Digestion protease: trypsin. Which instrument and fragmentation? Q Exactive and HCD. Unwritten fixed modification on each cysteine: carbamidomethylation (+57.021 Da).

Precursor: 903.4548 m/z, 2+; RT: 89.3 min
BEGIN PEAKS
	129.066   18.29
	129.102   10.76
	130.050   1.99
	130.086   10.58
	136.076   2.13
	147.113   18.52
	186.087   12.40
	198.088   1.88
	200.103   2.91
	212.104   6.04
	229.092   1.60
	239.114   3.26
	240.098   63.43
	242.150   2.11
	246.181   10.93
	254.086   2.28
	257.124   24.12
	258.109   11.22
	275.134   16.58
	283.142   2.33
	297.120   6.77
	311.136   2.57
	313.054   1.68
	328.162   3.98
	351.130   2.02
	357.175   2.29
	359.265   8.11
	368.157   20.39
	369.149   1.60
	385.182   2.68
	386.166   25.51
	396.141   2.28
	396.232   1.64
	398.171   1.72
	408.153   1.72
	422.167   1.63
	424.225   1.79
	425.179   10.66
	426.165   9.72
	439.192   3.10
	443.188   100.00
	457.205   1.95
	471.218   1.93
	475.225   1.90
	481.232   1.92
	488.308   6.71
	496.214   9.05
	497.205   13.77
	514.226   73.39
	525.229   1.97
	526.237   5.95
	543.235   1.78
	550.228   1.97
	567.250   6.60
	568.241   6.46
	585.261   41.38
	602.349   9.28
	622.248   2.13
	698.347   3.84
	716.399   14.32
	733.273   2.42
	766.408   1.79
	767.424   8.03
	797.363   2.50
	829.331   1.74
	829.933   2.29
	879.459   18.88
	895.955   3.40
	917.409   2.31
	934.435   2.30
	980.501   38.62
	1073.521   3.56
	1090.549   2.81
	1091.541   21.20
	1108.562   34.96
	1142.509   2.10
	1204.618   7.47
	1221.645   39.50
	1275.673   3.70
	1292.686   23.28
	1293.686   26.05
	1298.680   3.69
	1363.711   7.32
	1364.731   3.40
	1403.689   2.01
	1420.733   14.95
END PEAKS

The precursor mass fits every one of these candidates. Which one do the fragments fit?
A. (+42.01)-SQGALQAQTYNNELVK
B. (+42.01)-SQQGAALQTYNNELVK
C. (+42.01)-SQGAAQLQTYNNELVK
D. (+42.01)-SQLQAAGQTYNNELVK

Option B. b and y ions with a match: 14 for A, 20 for B, 17 for C and 12 for D.

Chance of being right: 99%
Interpreted peaks: y1 at 147.113, y2 at 246.181, y3 at 359.265, y4 at 488.308, y5 at 602.349, y6 at 716.399, y7 at 879.459, y8 at 980.501, y9 at 1108.562, y10 at 1221.645, y11 at 1292.686, y12 at 1363.711, y13 at 1420.733, b1 at 130.050, b2 at 258.109, b3 at 386.166, b4 at 443.188, b5 at 514.226, b6 at 585.261, b7 at 698.347, y1-H2O at 129.102, y1-NH3 at 130.086, y9-H2O at 1090.549, y9-NH3 at 1091.541, y10-NH3 at 1204.618, y15-H2O²⁺ at 829.933, b2-H2O at 240.098, b3-H2O at 368.157, b4-H2O at 425.179, b4-NH3 at 426.165, b5-H2O at 496.214, b5-NH3 at 497.205, b6-H2O at 567.250, b6-NH3 at 568.241, int GA at 129.066, int QG at 186.087, int GAA at 200.103, int NN at 229.092, int LQ at 242.150, int QQ at 257.124, int QGAA at 328.162, int NEL at 357.175, int QQGA at 385.182, int NNEL at 471.218, Imm-Y at 136.076, y11 M+1 at 1293.686